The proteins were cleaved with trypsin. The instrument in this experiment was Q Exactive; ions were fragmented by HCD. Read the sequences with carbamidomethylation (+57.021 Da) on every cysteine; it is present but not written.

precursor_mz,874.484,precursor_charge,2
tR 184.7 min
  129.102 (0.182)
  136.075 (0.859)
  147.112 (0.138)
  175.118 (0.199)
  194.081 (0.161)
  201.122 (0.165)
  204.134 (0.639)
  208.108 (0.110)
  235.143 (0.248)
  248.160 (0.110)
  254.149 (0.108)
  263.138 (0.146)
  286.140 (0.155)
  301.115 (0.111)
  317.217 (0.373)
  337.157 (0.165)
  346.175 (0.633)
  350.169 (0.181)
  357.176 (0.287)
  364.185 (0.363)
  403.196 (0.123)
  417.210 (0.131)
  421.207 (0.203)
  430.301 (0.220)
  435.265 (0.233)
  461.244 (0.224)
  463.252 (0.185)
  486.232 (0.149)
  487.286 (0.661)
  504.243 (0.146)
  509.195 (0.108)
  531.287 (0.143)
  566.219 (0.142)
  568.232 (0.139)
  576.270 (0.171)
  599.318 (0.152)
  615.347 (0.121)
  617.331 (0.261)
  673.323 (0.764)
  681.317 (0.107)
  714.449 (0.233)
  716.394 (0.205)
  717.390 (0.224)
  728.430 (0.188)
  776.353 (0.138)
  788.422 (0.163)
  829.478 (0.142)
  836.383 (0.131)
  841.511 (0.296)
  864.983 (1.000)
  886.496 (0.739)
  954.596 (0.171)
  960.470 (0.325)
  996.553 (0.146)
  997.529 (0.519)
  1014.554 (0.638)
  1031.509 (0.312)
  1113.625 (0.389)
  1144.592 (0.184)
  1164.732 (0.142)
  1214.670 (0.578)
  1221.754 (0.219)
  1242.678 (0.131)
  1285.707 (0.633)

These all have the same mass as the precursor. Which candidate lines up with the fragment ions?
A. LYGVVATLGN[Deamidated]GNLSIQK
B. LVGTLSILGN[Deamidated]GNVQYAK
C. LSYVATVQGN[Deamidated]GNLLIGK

Answer: C
The b and y ion matches total 1 for A, 1 for B and 14 for C.

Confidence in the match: 0.98
Explained peaks:
* 129.102 = y1-H2O
* 136.075 = imm(Y)
* 147.112 = y1
* 201.122 = b2
* 204.134 = y2
* 235.143 = YV-CO internal
* 263.138 = YV internal
* 301.115 = QGN[Deamidated] internal
* 317.217 = y3
* 346.175 = b3-H2O
* 350.169 = SYV internal
* 364.185 = b3
* 421.207 = SYVA internal
* 430.301 = y4
* 463.252 = b4
* 617.331 = b6-H2O
* 714.449 = y7
* 716.394 = b7-H2O
* 829.478 = y8
* 886.496 = y9
* 997.529 = y10-NH3
* 1014.554 = y10
* 1113.625 = y11
* 1214.670 = y12
* 1285.707 = y13